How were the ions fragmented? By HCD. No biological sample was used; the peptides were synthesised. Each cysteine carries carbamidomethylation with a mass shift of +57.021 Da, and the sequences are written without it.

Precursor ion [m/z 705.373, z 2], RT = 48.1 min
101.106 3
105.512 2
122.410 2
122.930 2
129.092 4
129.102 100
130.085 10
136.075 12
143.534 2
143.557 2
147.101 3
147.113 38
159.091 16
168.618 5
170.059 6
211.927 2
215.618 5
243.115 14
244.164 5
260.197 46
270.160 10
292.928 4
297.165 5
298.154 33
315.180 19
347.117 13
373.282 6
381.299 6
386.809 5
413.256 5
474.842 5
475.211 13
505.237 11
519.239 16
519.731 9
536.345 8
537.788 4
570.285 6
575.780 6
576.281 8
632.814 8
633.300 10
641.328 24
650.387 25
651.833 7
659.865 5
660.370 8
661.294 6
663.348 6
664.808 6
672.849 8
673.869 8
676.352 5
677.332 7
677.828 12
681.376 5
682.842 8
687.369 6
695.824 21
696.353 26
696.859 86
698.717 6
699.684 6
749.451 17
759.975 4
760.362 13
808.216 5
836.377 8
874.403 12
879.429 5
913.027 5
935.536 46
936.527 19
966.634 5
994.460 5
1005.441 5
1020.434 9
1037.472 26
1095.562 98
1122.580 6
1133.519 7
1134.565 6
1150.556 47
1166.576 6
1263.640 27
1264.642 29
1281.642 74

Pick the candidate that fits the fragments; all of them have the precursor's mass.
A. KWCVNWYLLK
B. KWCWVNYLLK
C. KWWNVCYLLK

B
The counts of b and y ions that match are 16 for A, 20 for B and 14 for C.

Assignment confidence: confident
Peak assignments:
mz,ion
147.113,y1
260.197,y2
373.282,y3
536.345,y4
650.387,y5
749.451,y6
935.536,y7
1095.562,y8
1281.642,y9
641.328,y9++
315.180,b2
475.211,b3
661.294,b4
760.362,b5
874.403,b6
1037.472,b7
519.239,b7++
1150.556,b8
575.780,b8++
1263.640,b9
129.102,y1-H2O
130.085,y1-NH3
632.814,y9-NH3++
298.154,b2-NH3
1020.434,b7-NH3
1133.519,b8-NH3
101.106,a1
633.300,a4
696.859,precursor-NH3++
347.117,int WC
136.075,imm. Y
159.091,imm. W
576.281,b8++ 13C
1264.642,b9 13C